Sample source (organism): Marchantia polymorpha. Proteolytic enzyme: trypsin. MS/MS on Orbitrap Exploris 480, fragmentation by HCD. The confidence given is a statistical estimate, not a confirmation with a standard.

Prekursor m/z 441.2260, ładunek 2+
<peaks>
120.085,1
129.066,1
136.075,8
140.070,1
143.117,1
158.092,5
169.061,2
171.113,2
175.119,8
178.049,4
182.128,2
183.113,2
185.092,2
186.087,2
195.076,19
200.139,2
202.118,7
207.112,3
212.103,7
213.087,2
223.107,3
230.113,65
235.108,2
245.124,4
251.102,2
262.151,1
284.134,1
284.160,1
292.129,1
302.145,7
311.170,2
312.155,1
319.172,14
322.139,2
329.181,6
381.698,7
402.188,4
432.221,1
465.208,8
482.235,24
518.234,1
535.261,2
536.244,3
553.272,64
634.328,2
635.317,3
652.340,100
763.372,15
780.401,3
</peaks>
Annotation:
m/z 136.075: immonium Y
m/z 143.117: int. VA-CO
m/z 158.092: y(1)-NH3
m/z 171.113: int. VA
m/z 175.119: y(1)
m/z 202.118: a(2)
m/z 207.112: int. AY-CO
m/z 212.103: b(2)-H2O
m/z 213.087: b(2)-NH3
m/z 230.113: b(2)
m/z 235.108: int. AY
m/z 245.124: y(2)-NH3
m/z 262.151: y(2)
m/z 292.129: int. AYG
m/z 302.145: y(3)-NH3
m/z 311.170: b(3)-H2O
m/z 312.155: b(3)-NH3
m/z 319.172: y(3)
m/z 329.181: b(3)
m/z 381.698: y(7)-H2O++
m/z 432.221: precursor-H2O++
m/z 465.208: y(4)-NH3
m/z 482.235: y(4)
m/z 535.261: y(5)-H2O
m/z 536.244: y(5)-NH3
m/z 553.272: y(5)
m/z 634.328: y(6)-H2O
m/z 635.317: y(6)-NH3
m/z 652.340: y(6)
m/z 763.372: y(7)-NH3
m/z 780.401: y(7)
First choice: TQVAYGSR
Chance of being right: 99%
Error: -3.2 ppm; Matched intensity: 88%; Bonds covered: 7 of 7; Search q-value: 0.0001; Source protein: Sedoheptulose-1,7-bisphosphatase, chloroplastic (AXG93_868s1570, A0A176VK27); Residues: 365-372; Precursor neutral mass: 880.437 Da; Order taken from the database: none